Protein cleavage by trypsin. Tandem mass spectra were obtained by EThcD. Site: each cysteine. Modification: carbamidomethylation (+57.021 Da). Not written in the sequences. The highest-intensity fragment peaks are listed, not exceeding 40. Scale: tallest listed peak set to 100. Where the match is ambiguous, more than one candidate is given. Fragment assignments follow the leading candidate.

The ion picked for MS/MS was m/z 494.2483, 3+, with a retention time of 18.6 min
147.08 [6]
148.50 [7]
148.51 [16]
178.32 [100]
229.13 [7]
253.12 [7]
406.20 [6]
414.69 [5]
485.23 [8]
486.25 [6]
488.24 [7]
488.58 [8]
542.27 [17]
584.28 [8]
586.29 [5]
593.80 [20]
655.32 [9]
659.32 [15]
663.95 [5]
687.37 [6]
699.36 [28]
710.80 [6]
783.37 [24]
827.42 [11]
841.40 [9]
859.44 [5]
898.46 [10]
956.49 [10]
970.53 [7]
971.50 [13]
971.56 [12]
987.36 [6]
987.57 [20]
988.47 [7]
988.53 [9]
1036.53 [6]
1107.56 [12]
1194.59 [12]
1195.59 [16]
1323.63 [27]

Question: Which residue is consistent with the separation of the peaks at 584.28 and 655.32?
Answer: The peaks are 71.04 apart, matching alanine (A) with residue mass 71.04.

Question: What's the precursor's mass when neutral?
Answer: M = (m/z − 1.00728) × 3 = 1479.723 Da.

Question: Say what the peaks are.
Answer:
486.25  y9^2
488.24  prec-18^3
488.58  prec-18^3 13C
542.27  z10^2
584.28  c5
593.80  y11^2
655.32  c6
659.32  z12^2
699.36  z6
783.37  c7
827.42  z7
898.46  z8
956.49  z9+1
971.50  y9
1036.53  c9
1107.56  c10
1194.59  c11
1195.59  c11 13C
1323.63  c12

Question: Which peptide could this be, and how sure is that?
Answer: FFSQGAQRPASER
Probability correct: 99%

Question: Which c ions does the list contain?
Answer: c5, c6, c7, c9, c10, c11 and c12.

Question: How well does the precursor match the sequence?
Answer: The computed m/z is 494.2479; the error is therefore +0.8 ppm.

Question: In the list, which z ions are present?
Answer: z6, z7, z8, z10 and z12.